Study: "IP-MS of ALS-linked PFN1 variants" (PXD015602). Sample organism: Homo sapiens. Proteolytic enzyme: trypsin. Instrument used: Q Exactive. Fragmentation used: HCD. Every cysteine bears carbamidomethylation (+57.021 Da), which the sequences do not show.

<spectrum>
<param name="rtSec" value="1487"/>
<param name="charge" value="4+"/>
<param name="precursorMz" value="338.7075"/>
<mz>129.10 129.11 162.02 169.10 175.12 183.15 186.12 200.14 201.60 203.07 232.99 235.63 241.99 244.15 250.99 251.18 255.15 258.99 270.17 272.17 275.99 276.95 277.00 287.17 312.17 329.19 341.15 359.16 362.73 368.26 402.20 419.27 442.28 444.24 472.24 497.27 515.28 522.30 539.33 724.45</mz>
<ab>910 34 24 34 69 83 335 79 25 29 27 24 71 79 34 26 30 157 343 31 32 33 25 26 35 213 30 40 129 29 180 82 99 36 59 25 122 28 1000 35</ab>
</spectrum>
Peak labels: [(175.12, "y1"), (272.17, "y2"), (329.19, "y3"), (442.28, "y4"), (539.33, "y5"), (270.17, "y5(2+)"), (724.45, "y7"), (362.73, "y7(2+)"), (419.27, "y8(2+)"), (200.14, "b2"), (287.17, "b3"), (402.20, "b4"), (201.60, "b4(2+)"), (515.28, "b5"), (255.15, "y2-NH3"), (312.17, "y3-NH3"), (522.30, "y5-NH3"), (497.27, "b5-H2O"), (186.12, "int GK"), (203.07, "int SD"), (444.24, "int KSDL"), (129.11, "imm R")]
Sequence: AKSDLLGKPLGPR
Confidence in the match: almost certain
Modifications: none; Theoretical neutral mass: 1350.7983 Da; From protein: Ribonucleoprotein PTB-binding 1 (RAVER1, Q8IY67); Residues: 189-201; Taxon: Homo sapiens; Order taken from the database: A1-K2, G7-K8